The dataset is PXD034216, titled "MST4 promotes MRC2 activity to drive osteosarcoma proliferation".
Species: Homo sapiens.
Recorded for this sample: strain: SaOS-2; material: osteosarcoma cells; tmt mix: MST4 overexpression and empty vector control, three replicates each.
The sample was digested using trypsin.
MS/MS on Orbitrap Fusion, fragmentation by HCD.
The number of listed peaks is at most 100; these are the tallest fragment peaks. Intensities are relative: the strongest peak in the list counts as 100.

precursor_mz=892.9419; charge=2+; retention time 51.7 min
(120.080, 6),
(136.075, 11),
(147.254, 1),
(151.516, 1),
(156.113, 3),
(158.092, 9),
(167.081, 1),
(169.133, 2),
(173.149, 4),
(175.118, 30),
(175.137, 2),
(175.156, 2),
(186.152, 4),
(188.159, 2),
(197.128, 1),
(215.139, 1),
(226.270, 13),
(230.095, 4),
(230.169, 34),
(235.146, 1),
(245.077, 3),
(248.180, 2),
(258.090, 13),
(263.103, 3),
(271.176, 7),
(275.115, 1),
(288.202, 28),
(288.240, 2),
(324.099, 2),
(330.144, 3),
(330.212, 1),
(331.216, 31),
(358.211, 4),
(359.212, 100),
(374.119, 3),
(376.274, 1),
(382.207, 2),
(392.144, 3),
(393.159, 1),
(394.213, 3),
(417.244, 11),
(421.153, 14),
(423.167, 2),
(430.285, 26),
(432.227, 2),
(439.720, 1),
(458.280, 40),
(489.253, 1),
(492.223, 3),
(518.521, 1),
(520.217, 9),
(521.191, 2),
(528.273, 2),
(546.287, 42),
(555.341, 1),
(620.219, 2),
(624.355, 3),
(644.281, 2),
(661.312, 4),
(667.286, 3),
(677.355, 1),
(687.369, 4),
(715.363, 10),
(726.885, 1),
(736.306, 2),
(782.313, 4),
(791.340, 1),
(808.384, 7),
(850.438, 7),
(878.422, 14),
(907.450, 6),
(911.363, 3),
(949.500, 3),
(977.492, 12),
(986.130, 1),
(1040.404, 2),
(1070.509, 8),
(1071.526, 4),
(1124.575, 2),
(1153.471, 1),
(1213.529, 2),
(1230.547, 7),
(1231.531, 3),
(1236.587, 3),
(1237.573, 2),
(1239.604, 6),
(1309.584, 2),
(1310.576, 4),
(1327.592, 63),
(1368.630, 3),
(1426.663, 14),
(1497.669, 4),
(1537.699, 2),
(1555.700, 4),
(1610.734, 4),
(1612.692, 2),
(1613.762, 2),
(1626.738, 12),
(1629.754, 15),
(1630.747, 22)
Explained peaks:
- 359.212: b1
- 1327.592: y10
- 546.287: y4
- 458.280: b2
- 230.169: intact tag
- 331.216: a1
- 175.118: y1
- 288.202: y2
- 430.285: a2
- 1426.663: y11
- 421.153: int(PC[Carbamidomethyl]Y)
- 878.422: b5
- 258.090: int(PC[Carbamidomethyl])
- 977.492: b6
- 417.244: y3
- 136.075: Y immonium
- 715.363: b4
- 158.092: y1-NH3
- 520.217: int(VPC[Carbamidomethyl]Y)
- 1070.509: y8
- 808.384: y6
- 1230.547: y9
- 271.176: y2-NH3
- 907.450: y7
- 120.080: F immonium
- 230.095: int(PC[Carbamidomethyl]-CO)
- 661.312: y5
- 687.369: a4
- 1497.669: b10
- 782.313: int(PC[Carbamidomethyl]YVFD)
- 1310.576: y10-NH3
- 1368.630: b9
- 263.103: int(FD)
- 374.119: int(DEE)
- 245.077: int(DE)
- 667.286: int(PC[Carbamidomethyl]YVF)
- 392.144: int(FDE)
- 949.500: a6
- 528.273: y4-H2O
- 644.281: y5-NH3
- 324.099: int(C[Carbamidomethyl]Y)
- 1213.529: y9-NH3
- 423.167: int(C[Carbamidomethyl]YV)
- 169.133: int(VP-CO)
- 1309.584: y10-H2O
- 197.128: int(VP)
Peptide call: [TMT6plex]-EVPC[Carbamidomethyl]YVFDEELR
Confidence in the match: firm
Modifications: a TMT 6/10/11-plex tag on the N-terminus and carbamidomethylation on C4; Elemental formula: C77[13C]4H122N17[15N]O25S; Calculated mass: 1783.8654 Da; Bonds covered: 11 of 11; From protein: Cation-independent mannose-6-phosphate receptor (IGF2R, P11717); Location: 171-182